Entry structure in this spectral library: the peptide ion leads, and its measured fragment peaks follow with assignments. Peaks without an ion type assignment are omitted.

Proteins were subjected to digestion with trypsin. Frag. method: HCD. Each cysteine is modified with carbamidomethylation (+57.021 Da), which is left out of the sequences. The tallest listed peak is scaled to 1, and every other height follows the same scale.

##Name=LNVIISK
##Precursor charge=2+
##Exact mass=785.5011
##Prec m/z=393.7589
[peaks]
84.081   0.14 immonium K-NH3
86.097   1.00 immonium L/I
129.103   0.22 y(1)-H2O
130.086   0.13 y(1)-NH3
147.113   0.24 y(1)
200.138   0.04 a(2)
211.109   0.05 b(2)-NH3
228.135   0.11 b(2)
234.145   0.20 y(2)
327.205   0.06 b(3)
347.231   0.13 y(3)
460.317   0.05 y(4)
559.379   0.07 y(5)
673.421   0.07 y(6)
Estimated probability: 99%

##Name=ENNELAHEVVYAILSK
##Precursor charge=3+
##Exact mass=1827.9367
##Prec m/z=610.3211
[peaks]
226.083   0.52 b(2)-H2O
234.145   1.00 y(2)
244.094   0.38 b(2)
340.126   0.30 b(3)-H2O
347.231   0.64 y(3)
460.315   0.31 y(4)
531.354   0.59 y(5)
579.836   0.34 y(10)++
615.357   0.32 y(11)++
671.885   0.23 y(12)++
694.419   0.92 y(6)
919.394   0.38 b(8)-H2O
1018.461   0.25 b(9)-H2O
1021.603   0.30 y(9)
Estimated probability: 99%